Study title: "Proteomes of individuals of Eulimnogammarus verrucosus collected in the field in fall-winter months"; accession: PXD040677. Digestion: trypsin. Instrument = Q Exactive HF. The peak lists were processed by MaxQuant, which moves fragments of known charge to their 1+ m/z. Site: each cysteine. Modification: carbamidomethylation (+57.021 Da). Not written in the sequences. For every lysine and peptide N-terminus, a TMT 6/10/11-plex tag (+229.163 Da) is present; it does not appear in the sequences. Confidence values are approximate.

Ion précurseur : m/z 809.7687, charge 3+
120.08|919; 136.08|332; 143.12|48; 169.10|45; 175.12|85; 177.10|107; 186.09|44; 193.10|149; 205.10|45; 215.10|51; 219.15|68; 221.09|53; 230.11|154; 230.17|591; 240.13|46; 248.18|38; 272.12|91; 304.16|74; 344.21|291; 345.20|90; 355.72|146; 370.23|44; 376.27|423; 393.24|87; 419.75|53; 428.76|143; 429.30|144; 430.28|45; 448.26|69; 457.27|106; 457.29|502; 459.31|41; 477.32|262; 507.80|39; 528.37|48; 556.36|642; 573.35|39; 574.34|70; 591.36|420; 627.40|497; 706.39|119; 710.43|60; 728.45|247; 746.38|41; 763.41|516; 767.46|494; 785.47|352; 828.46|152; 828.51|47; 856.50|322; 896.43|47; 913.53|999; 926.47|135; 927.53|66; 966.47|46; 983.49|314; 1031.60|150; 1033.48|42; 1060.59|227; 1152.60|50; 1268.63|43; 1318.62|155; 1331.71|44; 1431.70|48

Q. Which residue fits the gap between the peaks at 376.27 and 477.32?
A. The gap amounts to 101.05; the matching residue is threonine (T) at residue mass 101.05.

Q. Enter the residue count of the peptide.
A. 20 residues long.

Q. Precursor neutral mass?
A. It is 2426.284 Da, since (m/z − 1.00728) × 3 gives that value.

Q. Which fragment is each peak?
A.
913.53 b8
120.08 imm F
556.36 b3
230.17 cleaved tag
763.41 y5
457.29 b2
627.40 b4
767.46 b6-H2O
376.27 y1
591.36 y3
785.47 b6
136.08 imm Y
856.50 b7
983.49 y7
344.21 b1
477.32 y2
728.45 b5
1060.59 b9
230.11 int ATG
193.10 int GY-CO
429.30 a2
926.47 y6
706.39 y4
177.10 int GF-CO
272.12 int VDG
574.34 y3-NH3
710.43 b5-H2O
221.09 int GY
215.10 int VD
528.37 a3
828.51 a7
966.47 y7-NH3
205.10 int GF
186.09 int GAG
1331.71 b12
1268.63 y10
746.38 y5-NH3
459.31 y2-H2O
573.35 y3-H2O

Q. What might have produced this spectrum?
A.
1. NIVATGAGFVDGLGYGDNTK: 0.99